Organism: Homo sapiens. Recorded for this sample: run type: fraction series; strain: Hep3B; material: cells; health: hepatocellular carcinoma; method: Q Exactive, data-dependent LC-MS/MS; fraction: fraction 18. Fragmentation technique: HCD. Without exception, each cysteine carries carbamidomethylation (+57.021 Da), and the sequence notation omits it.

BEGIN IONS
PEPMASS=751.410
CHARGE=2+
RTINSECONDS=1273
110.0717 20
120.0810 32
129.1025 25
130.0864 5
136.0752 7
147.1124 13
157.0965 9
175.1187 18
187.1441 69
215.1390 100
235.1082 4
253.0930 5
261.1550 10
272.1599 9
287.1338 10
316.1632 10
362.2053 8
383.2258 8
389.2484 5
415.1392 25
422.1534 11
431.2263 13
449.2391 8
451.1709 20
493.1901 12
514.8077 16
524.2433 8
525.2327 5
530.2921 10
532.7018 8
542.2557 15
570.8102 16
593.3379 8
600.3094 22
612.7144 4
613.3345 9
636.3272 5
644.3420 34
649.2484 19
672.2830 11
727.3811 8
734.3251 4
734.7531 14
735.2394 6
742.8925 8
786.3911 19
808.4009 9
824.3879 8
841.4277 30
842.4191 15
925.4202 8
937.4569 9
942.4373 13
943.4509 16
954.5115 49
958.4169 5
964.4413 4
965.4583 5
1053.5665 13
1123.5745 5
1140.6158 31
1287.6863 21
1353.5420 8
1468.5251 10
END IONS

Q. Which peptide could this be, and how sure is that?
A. TLFSVINNSHNKK (0.99)

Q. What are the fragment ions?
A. 147.1124 [y1]; 389.2484 [y3]; 613.3345 [y5]; 727.3811 [y6]; 841.4277 [y7]; 954.5115 [y8]; 1053.5665 [y9]; 1140.6158 [y10]; 570.8102 [y10^2]; 1287.6863 [y11]; 644.3420 [y11^2]; 215.1390 [b2]; 362.2053 [b3]; 449.2391 [b4]; 129.1025 [y1-18]; 130.0864 [y1-17]; 824.3879 [y7-17]; 1123.5745 [y10-17]; 431.2263 [b4-18]; 530.2921 [b5-18]; 187.1441 [a2]; 742.8925 [precursor-17^2]; 235.1082 [internal FS]; 110.0717 [immonium H]; 120.0810 [immonium F]

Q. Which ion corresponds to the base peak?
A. m/z 215.1390 represents b2, namely the first 2 residues (TL), charge 1+.

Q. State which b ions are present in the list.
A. b2, b3 and b4.

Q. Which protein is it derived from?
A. Sister chromatid cohesion protein PDS5 homolog A (PDS5A, Q29RF7), residues 170 to 182.